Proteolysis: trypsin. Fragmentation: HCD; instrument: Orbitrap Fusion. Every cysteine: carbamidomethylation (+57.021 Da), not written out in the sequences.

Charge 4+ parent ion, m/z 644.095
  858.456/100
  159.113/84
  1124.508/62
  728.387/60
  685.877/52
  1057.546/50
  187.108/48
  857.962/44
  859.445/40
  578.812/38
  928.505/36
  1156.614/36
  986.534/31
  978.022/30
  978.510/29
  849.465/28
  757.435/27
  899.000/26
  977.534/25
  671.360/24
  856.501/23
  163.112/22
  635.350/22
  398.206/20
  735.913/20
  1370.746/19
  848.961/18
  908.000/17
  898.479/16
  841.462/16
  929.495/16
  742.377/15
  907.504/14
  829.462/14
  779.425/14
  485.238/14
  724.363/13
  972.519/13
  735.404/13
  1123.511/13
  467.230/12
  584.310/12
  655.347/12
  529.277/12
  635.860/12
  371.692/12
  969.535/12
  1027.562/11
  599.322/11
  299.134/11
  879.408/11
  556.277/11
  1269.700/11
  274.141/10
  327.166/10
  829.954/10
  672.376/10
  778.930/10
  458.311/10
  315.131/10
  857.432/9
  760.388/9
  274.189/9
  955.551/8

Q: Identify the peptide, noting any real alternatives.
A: SVSAGTVSAVGTSVTLVESLGPHYVR (99%)

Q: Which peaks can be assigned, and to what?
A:
274.19,y2
671.36,y5
728.39,y6
928.51,y8
1057.55,y9
529.28,y9^2
1156.61,y10
578.81,y10^2
1269.70,y11
635.35,y11^2
1370.75,y12
685.88,y12^2
735.40,y13^2
778.93,y14^2
857.96,y16^2
907.50,y17^2
986.53,y19^2
187.11,b2
274.14,b3
760.39,b9
848.96,y16-18^2
977.53,y19-18^2
978.02,y19-17^2
1027.56,y20-17^2
327.17,b4-18
485.24,b6-18
584.31,b7-18
742.38,b9-18
159.11,a2
858.46,prec^3
779.43,y14^2+i
849.47,y16-18^2+i
908.00,y17^2+i

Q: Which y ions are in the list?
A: y2, y5, y6, y8, y9, y10, y11, y12, y13, y14, y16, y17 and y19.